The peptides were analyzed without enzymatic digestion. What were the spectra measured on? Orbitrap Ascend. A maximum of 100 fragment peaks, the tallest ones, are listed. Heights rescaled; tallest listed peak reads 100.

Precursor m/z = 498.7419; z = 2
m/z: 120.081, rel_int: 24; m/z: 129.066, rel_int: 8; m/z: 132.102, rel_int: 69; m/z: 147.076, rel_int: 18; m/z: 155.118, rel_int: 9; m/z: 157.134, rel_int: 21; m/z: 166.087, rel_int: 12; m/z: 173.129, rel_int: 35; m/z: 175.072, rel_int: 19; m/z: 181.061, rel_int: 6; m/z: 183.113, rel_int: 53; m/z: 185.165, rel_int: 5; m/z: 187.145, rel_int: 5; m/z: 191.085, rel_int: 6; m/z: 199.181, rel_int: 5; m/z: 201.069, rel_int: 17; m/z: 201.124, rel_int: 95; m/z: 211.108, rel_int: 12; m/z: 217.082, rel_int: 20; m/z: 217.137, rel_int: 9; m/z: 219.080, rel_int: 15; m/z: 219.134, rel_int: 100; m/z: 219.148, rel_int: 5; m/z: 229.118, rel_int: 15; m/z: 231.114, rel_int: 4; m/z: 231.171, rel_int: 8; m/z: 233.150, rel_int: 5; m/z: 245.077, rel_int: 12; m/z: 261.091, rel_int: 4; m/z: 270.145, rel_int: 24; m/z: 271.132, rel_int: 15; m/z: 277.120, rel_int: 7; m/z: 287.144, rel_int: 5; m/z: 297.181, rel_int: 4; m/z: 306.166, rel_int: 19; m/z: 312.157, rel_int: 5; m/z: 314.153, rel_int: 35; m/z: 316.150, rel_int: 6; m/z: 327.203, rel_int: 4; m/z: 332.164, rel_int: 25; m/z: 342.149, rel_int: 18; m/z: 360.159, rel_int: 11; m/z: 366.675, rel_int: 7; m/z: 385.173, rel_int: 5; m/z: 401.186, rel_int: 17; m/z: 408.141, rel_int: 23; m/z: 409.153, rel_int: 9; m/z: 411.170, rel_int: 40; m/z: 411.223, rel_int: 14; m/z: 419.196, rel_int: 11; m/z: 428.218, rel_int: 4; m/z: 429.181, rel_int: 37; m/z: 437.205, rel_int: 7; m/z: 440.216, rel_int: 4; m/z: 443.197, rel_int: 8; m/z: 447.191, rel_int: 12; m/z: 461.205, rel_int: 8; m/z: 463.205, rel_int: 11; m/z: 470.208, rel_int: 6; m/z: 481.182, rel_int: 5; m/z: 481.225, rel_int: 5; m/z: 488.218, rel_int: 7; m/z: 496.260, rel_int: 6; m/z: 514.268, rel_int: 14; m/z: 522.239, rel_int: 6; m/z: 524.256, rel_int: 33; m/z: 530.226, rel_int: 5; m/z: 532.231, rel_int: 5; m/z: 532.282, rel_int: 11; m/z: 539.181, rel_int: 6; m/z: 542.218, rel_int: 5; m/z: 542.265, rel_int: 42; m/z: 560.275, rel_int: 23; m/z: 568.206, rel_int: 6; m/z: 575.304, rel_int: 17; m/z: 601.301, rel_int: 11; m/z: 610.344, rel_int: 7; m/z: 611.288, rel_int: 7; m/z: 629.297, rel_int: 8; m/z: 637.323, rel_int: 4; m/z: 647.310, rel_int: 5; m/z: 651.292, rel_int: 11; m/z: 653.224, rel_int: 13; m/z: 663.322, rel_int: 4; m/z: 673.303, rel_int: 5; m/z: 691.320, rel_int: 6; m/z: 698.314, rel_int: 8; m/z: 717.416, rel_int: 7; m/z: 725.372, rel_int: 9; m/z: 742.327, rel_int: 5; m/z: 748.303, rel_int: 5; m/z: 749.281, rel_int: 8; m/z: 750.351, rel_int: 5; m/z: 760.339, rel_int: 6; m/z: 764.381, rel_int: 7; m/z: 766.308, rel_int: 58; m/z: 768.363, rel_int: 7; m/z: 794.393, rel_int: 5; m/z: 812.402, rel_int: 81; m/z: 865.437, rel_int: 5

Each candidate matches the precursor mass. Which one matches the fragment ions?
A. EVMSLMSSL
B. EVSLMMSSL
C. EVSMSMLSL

A, i.e. EVMSLMSSL. Matches (b and y ions) = 11 for A, 9 for B and 6 for C.

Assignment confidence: high
What each peak is: 132.10 y1 | 201.12 a2 | 211.11 b2-H2O | 219.13 y2 | 229.12 b2 | 306.17 y3 | 332.16 a3 | 342.15 b3-H2O | 360.16 b3 | 419.20 y4-H2O | 429.18 b4-H2O | 437.21 y4 | 447.19 b4 | 463.21 internal MSLM | 532.28 y5-H2O | 542.27 b5-H2O | 560.28 b5 | 637.32 y6 | 663.32 a6 | 673.30 b6-H2O | 691.32 b6 | 750.35 y7-H2O | 760.34 b7-H2O | 768.36 y7